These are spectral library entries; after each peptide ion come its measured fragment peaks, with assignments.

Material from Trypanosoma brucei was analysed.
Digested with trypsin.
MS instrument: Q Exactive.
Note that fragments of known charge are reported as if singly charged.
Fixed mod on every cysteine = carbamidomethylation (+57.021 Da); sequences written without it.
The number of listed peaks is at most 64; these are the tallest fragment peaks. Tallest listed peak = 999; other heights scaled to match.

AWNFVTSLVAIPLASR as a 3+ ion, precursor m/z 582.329
120.081 69 imm. F
129.102 25
132.081 22
133.086 19
136.076 40
143.119 15
147.114 10
157.135 11
159.092 18 imm. W
175.120 35 y1
183.149 36 int(IP-CO)
185.165 27
187.087 49
201.124 37 int(VT)
211.145 27 int(IP)
230.128 57 a2
258.124 67 b2
262.122 18
262.150 25 y2
272.167 154 y5(2+)
282.179 24 int(AIP)
333.189 64 y3
352.247 40
361.187 25 int(NFV)
372.167 31 b3
416.921 11
446.271 70 y4
519.238 21 b4
525.316 19 y5-H2O
526.298 43 y5-NH3
543.326 999 y5
618.298 14 b5
619.303 18
656.410 116 y6
727.447 284 y7
788.372 22 b7-H2O
826.514 75 y8
851.792 11
887.538 13
901.447 63
919.465 17 b8
1236.362 10
Estimated probability: 99%

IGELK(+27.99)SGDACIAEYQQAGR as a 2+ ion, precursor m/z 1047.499
112.076 177
129.103 72
131.118 71
136.076 136 imm. Y
138.055 31
147.113 27
169.098 37
171.113 137 b2
175.119 100 y1
187.072 38 int(GE)
215.140 42 int(EL-CO)
232.141 226 y2
243.134 57 int(EL)
244.131 23 int(K(+27.99)S)
251.106 26
270.182 277 int(LK(+27.99))
272.162 45 a3
279.098 52
300.156 782 b3
303.178 227 y3
317.182 42
333.191 45
348.119 63
357.215 32 int(LK(+27.99)S)
366.131 35
381.213 23
385.171 89
385.246 123 a4
413.241 138 b4
419.157 26
430.266 27
431.236 206 y4
456.244 239 int(GELK(+27.99))
541.339 35 a5
559.297 256 y5
569.326 82 b5
605.262 23
722.359 533 y6
802.892 31
820.898 114
828.400 42
838.407 25
851.400 400 y7
869.189 38
905.417 23 y8-NH3
922.440 869 y8
951.453 27
1035.524 397 y9
1173.558 33
1195.553 356 y10
1196.535 93
1206.559 133
1207.538 117
1238.613 29
1256.619 33
1266.592 416 y11
1371.676 27
1381.598 89
1421.607 40 y13-NH3
1438.636 475 y13
1508.657 30 y14-NH3
1525.670 999 y14
1622.783 216
1681.745 206
Estimated probability: 90%